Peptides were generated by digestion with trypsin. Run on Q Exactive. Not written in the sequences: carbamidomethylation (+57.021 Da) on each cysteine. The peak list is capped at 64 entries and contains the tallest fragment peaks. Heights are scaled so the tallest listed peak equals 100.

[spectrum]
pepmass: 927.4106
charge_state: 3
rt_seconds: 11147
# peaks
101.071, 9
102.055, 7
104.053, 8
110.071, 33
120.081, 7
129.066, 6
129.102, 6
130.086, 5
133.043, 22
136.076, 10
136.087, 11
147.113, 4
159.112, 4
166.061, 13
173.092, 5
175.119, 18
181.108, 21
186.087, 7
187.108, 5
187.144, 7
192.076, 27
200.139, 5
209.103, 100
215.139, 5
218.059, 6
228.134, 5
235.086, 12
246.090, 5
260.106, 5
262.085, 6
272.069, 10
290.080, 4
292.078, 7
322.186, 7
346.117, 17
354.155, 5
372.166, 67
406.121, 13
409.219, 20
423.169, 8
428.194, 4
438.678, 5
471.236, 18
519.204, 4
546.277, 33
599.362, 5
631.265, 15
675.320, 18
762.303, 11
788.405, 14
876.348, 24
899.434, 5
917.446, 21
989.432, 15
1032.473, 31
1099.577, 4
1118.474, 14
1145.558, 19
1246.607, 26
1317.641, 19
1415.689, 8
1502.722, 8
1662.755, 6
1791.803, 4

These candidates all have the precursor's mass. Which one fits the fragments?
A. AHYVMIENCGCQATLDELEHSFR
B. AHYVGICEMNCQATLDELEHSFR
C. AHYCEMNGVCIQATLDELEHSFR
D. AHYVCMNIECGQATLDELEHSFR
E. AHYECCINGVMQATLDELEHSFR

Choice D, AHYVCMNIECGQATLDELEHSFR. Looking at matched b and y ions, we get 16 for A, 14 for B, 13 for C, 23 for D and 13 for E.

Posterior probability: 0.99
Peaks accounted for: y1 at 175.12 | y2 at 322.19 | y3 at 409.22 | y4 at 546.28 | y5 at 675.32 | y6 at 788.41 | y7 at 917.45 | y8 at 1032.47 | y9 at 1145.56 | y10 at 1246.61 | y11 at 1317.64 | y13 at 1502.72 | y14 at 1662.76 | y15 at 1791.80 | b2 at 209.10 | b3 at 372.17 | b4 at 471.24 | b5 at 631.27 | b6 at 762.30 | b7 at 876.35 | b7^2 at 438.68 | b8 at 989.43 | b9 at 1118.47 | y7-H2O at 899.43 | b3-H2O at 354.16 | a2 at 181.11 | int. AT at 173.09 | int. GQ at 186.09 | int. TL-CO at 187.14 | int. NI-CO at 200.14 | int. TL at 215.14 | int. CG at 218.06 | int. NI at 228.13 | int. MN at 246.09 | int. VC at 260.11 | int. EC-CO at 262.09 | int. EC-H2O at 272.07 | int. EC at 290.08 | int. CM at 292.08 | int. CGQ at 346.12 | int. CMN at 406.12 | int. YVC at 423.17 | int. CMNI at 519.20 | immonium Q at 101.07 | immonium E at 102.06 | immonium M at 104.05 | immonium H at 110.07 | immonium F at 120.08 | immonium C(cam) at 133.04 | immonium Y at 136.08